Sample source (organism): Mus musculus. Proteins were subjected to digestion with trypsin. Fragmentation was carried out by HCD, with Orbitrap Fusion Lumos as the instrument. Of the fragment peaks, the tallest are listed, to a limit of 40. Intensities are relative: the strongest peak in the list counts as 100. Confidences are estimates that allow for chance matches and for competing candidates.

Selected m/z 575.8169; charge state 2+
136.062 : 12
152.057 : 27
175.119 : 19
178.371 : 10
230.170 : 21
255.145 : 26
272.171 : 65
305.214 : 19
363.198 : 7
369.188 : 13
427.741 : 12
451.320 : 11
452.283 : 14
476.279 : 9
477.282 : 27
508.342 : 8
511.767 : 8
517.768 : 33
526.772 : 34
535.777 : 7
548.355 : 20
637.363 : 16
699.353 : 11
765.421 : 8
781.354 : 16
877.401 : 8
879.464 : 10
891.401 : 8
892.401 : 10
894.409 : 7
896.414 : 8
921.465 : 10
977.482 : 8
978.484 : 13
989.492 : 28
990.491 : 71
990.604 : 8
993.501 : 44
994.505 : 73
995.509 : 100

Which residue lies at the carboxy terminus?
Arginine, R.

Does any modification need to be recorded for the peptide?
Yes, a TMTpro tag on the N-terminus.

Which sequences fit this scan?
(+304.21)-FGQQNPR, 99%

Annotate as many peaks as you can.
y1 at 175.119; y2-NH3 at 255.145; y2 at 272.171; tag ion at 305.214; y3-NH3 at 369.188; b1 at 452.283; b3 at 637.363; y6 at 699.353; b4 at 765.421; b5 at 879.464

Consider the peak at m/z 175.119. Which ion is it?
m/z 175.119 corresponds to y1, i.e. the last residue (R), charge 1+.

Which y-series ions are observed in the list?
y1, y2 and y6.